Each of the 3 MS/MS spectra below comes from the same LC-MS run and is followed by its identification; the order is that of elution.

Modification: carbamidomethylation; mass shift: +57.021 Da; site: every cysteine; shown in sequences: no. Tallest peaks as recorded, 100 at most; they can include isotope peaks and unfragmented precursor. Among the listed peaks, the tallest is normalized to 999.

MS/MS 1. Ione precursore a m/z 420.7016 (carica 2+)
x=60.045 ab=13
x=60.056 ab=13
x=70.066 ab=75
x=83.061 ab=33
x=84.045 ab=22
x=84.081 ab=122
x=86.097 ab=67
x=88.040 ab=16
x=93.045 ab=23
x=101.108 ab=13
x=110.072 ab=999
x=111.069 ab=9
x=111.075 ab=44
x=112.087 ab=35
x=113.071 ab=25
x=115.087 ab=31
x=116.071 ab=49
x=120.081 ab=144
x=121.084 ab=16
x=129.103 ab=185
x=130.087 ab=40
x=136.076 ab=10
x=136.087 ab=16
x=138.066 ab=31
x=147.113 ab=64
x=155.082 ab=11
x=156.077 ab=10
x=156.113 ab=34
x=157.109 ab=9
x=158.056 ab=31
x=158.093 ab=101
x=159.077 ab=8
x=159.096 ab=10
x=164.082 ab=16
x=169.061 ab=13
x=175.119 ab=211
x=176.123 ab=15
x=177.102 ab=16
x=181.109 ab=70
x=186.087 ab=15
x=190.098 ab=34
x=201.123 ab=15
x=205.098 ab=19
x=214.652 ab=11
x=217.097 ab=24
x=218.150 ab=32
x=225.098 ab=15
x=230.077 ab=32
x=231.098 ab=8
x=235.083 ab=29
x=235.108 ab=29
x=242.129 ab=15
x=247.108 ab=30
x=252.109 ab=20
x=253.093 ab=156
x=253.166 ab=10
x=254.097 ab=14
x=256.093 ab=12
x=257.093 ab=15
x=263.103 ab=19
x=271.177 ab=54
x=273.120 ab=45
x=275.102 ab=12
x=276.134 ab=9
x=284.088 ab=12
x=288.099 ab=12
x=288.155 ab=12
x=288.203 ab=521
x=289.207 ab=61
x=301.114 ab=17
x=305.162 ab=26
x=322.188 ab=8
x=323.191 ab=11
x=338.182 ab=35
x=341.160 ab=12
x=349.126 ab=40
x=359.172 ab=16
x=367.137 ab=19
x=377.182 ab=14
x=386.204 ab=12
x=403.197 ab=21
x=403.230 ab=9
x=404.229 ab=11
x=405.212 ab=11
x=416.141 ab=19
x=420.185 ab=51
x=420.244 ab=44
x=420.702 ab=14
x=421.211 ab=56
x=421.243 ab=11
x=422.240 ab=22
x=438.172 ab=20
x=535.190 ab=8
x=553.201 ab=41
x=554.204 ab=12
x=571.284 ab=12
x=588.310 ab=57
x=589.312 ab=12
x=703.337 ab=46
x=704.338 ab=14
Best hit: HDNADLR
Confidence in the match: 99%
Intensity explained: 59%
Cleavages seen: 6 of 6
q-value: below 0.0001
Order not shown by the fragments: none
Explained peaks:
mz,ion
86.097,Imm-L/I
88.040,Imm-D
110.072,Imm-H
111.075,Imm-H 13C
112.087,Imm-R-17
157.109,y1-18
158.093,y1-17
159.096,y1-17 13C
175.119,y1
176.123,y1 13C
186.087,int(NA)
225.098,a2
230.077,int(DN)
235.083,b2-18
253.093,b2
254.097,b2 13C
271.177,y2-17
288.203,y2
289.207,y2 13C
301.114,int(DNA)
349.126,b3-18
367.137,b3
386.204,y3-17
403.230,y3
416.141,int(DNAD)
420.702,p^2
438.172,b4
535.190,b5-18
553.201,b5
554.204,b5 13C
571.284,y5-17
588.310,y5
589.312,y5 13C
703.337,y6
704.338,y6 13C

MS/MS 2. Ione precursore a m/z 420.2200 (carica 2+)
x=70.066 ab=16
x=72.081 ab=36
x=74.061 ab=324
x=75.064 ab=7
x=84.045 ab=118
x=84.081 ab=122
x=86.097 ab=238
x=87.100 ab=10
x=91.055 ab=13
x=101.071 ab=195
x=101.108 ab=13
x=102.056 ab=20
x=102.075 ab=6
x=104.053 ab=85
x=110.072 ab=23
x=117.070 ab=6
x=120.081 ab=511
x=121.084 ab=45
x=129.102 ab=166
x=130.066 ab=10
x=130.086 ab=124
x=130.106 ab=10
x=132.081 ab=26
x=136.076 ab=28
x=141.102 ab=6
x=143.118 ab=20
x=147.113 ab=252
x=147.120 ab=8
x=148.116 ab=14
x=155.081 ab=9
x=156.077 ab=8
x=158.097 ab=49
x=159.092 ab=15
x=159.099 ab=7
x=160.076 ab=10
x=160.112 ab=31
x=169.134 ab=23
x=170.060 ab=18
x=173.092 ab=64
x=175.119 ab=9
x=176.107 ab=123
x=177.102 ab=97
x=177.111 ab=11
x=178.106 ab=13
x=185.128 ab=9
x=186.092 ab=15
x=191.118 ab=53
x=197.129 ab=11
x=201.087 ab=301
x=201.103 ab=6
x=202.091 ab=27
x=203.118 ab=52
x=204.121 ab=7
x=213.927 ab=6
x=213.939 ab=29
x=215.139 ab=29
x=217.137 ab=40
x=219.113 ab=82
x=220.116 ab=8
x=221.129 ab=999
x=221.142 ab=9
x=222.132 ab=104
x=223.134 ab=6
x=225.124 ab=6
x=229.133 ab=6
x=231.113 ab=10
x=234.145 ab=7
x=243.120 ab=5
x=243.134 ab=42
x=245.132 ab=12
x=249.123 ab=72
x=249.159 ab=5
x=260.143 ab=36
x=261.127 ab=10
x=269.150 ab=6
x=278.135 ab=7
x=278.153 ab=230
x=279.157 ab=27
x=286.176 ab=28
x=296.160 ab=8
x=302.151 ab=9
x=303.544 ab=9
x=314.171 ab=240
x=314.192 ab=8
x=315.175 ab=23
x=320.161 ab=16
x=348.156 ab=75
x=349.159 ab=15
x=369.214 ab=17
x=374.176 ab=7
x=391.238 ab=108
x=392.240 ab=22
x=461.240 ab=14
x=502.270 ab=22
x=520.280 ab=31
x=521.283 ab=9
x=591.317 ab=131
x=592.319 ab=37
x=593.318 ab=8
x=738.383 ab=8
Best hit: TFAELMK
Confidence in the match: 99%
Intensity explained: 83%
Cleavages seen: 6 of 6
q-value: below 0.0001
Order not shown by the fragments: none
Explained peaks:
mz,ion
74.061,a1
75.064,a1 13C
84.045,Imm-E-18
84.081,Imm-K-17
86.097,Imm-L/I
87.100,Imm-L/I 13C
101.108,Imm-K
102.056,Imm-E
104.053,Imm-M
120.081,Imm-F
121.084,Imm-F 13C
129.102,y1-18
130.086,y1-17
130.106,y1-18 13C
147.113,y1
148.116,y1 13C
173.092,int(AE-28)
191.118,int(FA-28)
201.087,int(AE)
202.091,int(AE) 13C
215.139,int(EL-28)
217.137,int(LM-28)
219.113,int(FA)
220.116,int(FA) 13C
221.129,a2
222.132,a2 13C
223.134,a2 13C2
225.124,int(EL-18)
231.113,b2-18
243.134,int(EL)
245.132,int(LM)
249.123,b2
260.143,y2-18
261.127,y2-17
278.153,y2
279.157,y2 13C
296.160,y5^2
302.151,b3-18
314.171,int(AEL)
315.175,int(AEL) 13C
320.161,b3
348.156,int(FAE)
349.159,int(FAE) 13C
374.176,int(ELM)
391.238,y3
392.240,y3 13C
461.240,int(FAEL)
502.270,y4-18
520.280,y4
521.283,y4 13C
591.317,y5
592.319,y5 13C
593.318,y5 13C2
738.383,y6

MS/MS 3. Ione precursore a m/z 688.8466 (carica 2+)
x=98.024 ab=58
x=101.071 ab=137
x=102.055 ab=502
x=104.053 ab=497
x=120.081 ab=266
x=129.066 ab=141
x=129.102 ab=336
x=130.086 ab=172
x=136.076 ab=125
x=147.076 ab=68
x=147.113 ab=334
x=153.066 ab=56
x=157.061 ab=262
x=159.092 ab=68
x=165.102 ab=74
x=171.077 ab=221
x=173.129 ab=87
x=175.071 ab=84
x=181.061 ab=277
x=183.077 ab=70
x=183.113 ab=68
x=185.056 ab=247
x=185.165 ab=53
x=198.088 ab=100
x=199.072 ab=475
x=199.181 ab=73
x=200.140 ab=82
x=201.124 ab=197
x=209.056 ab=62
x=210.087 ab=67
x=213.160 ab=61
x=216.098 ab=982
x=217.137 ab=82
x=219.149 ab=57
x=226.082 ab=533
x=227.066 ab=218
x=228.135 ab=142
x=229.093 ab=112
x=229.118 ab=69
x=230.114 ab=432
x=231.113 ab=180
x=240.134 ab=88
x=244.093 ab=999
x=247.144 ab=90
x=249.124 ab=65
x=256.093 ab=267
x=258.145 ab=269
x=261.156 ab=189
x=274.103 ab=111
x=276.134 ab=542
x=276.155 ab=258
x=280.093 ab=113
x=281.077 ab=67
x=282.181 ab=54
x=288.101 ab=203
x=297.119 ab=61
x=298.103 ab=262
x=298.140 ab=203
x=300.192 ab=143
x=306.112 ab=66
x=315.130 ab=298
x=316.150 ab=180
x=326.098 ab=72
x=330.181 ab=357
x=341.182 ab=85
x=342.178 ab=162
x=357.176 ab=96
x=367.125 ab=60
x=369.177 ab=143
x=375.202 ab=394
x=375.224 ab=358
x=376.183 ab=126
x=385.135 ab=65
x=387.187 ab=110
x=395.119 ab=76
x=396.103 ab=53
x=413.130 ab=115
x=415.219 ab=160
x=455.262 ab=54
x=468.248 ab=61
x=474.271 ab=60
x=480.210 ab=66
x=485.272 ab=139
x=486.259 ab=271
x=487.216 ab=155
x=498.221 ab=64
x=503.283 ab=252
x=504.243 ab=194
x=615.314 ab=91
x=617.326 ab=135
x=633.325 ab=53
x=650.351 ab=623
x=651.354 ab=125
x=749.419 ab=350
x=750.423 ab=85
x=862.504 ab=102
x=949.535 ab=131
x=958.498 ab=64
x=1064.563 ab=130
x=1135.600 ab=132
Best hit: SSMLNNLIQDNK
Confidence in the match: 90%
Intensity explained: 16%
Cleavages seen: 8 of 11
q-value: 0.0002
Order not shown by the fragments: N5-L7
Explained peaks:
mz,ion
101.071,Imm-Q
104.053,Imm-M
129.102,y1-18
130.086,y1-17
147.076,a2
147.113,y1
157.061,b2-18
175.071,b2
261.156,y2
288.101,b3-18
306.112,b3
376.183,y3
487.216,y4-17
504.243,y4
617.326,y5
958.498,y8
Probable co-eluting peptide: NEADSLVFQVEK, charge 2, m/z 689.85; its peaks: b2 244.093, y2 276.155, b3 315.130, y3 375.224, y4 503.283, y5 650.351, y6 749.419, y7 862.504, y8 949.535, y9 1064.563, y10 1135.600

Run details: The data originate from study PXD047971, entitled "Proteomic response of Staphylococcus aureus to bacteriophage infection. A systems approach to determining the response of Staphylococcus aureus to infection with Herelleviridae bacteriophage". Sample: Staphylococcus aureus. The study asks how a phage-resistant clinical Staphylococcus aureus strain of sequence type 239 responds to infection with a Herelleviridae phage. Exponential cultures were either infected with phage vB_SauM-515A1 at MOI 10 or left uninfected for 30 min, in three biological replicates, and analysed by proteomics alongside transcriptomics. Cells were lysed with lysostaphin and deoxycholate, reduced with TCEP, alkylated with chloroacetamide, precipitated with chloroform-methanol, digested with trypsin and desalted on C18. Analysis was by nanoLC reversed-phase C18 on a Q Exactive HF-X with nano-ESI. The sample: strain: SA191REV (sequence type 239); material: cells; medium: LB. The protease used was trypsin.